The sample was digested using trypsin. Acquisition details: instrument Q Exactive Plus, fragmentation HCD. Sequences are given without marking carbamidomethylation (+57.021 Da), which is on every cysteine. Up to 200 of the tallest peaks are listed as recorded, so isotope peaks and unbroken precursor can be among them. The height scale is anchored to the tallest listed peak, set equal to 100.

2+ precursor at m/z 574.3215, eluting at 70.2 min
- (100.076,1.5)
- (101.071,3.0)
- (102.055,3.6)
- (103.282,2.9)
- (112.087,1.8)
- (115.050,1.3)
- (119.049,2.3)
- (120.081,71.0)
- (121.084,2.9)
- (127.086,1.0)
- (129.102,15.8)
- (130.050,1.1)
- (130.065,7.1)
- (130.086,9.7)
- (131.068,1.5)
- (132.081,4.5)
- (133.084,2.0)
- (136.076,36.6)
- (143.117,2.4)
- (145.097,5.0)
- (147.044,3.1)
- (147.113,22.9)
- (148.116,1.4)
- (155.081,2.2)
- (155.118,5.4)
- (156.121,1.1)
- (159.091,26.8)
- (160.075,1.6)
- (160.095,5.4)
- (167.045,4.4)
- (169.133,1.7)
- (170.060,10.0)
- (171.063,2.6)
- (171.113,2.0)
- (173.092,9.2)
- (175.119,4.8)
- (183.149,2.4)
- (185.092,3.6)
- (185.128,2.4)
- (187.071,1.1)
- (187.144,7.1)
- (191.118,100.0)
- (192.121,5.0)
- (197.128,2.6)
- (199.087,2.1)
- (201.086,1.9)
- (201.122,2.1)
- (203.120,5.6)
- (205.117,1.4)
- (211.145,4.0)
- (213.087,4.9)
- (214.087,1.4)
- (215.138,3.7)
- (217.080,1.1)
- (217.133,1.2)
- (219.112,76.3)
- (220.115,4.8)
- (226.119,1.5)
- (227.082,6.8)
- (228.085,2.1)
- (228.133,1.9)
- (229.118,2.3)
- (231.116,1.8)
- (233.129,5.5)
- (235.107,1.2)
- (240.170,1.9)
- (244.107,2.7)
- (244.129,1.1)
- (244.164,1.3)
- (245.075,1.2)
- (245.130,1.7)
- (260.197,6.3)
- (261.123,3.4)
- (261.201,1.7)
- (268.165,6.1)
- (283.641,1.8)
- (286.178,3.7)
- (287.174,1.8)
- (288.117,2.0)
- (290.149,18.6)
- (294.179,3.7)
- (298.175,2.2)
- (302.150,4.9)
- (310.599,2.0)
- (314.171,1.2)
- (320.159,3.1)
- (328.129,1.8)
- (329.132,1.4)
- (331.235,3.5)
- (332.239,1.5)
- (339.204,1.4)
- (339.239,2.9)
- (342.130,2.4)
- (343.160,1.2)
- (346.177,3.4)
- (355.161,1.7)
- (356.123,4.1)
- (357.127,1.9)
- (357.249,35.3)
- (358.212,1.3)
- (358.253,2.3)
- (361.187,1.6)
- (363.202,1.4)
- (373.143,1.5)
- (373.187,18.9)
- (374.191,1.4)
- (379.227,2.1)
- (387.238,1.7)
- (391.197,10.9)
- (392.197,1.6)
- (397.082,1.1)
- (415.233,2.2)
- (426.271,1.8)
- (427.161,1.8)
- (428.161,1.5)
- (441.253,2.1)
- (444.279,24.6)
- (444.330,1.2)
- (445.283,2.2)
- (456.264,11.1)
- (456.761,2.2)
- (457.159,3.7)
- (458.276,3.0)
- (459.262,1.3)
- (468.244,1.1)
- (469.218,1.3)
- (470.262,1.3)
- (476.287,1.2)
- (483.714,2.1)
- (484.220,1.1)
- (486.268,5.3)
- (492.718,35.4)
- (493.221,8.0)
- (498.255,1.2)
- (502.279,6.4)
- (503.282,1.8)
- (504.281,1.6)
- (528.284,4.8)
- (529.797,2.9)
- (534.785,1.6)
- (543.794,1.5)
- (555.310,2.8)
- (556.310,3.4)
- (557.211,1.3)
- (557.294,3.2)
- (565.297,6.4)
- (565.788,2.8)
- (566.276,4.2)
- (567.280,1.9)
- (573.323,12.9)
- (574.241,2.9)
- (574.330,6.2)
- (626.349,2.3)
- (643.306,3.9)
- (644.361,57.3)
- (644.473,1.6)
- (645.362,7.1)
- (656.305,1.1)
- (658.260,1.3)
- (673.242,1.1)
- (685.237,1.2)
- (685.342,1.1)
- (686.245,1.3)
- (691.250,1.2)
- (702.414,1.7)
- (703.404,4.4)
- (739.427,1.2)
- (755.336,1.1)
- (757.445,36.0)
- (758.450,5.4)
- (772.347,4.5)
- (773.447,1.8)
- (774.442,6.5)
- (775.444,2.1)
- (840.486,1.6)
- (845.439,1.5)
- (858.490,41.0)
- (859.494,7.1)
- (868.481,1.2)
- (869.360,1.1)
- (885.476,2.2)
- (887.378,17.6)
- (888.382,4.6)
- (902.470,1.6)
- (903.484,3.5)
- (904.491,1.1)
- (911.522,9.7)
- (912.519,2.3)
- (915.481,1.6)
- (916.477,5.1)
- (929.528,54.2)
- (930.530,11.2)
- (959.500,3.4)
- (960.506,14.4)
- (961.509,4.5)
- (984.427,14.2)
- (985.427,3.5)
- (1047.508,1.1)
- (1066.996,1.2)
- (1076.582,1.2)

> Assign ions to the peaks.
147.113: y1 +K, 260.197: y2 +L, 357.249: y3 +P, 444.279: y4 +S, 644.361: y6 +AE, 757.445: y7 +I, 379.227: y7^2+, 858.490: y8 +T, 929.528: y9 +A, 219.112: b2 +AF, 290.149: b3 +A, 391.197: b4 +T, 129.102: y1-18, 130.086: y1-17, 339.239: y3-18, 426.271: y4-18, 555.310: y5-18, 626.349: y6-18, 314.171: y6-17^2+, 739.427: y7-18, 840.486: y8-18, 911.522: y9-18, 456.264: y9-18^2+, 529.797: y10-18^2+, 373.187: b4-18, 486.268: b5-18, 191.118: a2, 363.202: a4, 145.097: int(AT-28), 155.081: int(AT-18), 173.092: int(AT), 183.149: int(PL-28), 185.092: int(SP), 185.128: int(IA), 187.144: int(TI-28), 197.128: int(TI-18), 201.086: int(AE), 211.145: int(PL), 215.138: int(TI), 217.080: int(ES), 268.165: int(ATI-18), 286.178: int(ATI), 288.117: int(AES), 298.175: int(SPL), 302.150: int(FAT-18), 320.159: int(FAT), 102.055: E immonium, 120.081: F immonium, 121.084: F immonium iso1, 148.116: y1 iso1, 192.121: a2 iso1, 220.115: b2 iso1, 261.201: y2 iso1, 358.253: y3 iso1, 374.191: b4-18 iso1, 392.197: b4 iso1, 445.283: y4 iso1, 456.761: y9-18^2+ iso1, 645.362: y6 iso1, 758.450: y7 iso1, 859.494: y8 iso1, 912.519: y9-18 iso1, 930.530: y9 iso1

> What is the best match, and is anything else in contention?
- AFATIAESPLK, 99%
Further peaks fit a co-eluting peptide: YPDEDSFFK, 2+, precursor 574.25. Ions: 261.123: b2, 294.179: y2, 441.253: y3, 528.284: y4, 643.306: y5, 772.347: y6, 887.378: y7, 984.427: y8